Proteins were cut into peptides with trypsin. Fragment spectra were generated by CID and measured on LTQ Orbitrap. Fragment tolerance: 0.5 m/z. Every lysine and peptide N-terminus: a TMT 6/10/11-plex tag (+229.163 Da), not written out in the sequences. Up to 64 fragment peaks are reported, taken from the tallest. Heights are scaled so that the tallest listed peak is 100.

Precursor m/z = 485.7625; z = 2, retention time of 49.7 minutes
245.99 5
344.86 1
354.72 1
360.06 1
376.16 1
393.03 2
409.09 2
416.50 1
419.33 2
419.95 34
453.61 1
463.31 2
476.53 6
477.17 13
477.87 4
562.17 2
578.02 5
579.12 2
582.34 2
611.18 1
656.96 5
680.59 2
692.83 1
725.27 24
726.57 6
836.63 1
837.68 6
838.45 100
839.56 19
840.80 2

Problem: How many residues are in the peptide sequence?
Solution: Residue count: 7.

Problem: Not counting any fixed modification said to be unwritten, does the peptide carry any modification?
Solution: No modifications to list.

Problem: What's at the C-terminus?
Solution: Asparagine, N.

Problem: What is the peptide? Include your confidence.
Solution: FGGSFLN
Match confidence: fairly high
Alternatives: none in contention

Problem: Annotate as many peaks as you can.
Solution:
245.99,y2
393.03,y3
578.02,b4
579.12,b4 13C
725.27,b5
838.45,b6
839.56,b6 13C

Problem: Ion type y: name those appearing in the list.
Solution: y2 and y3.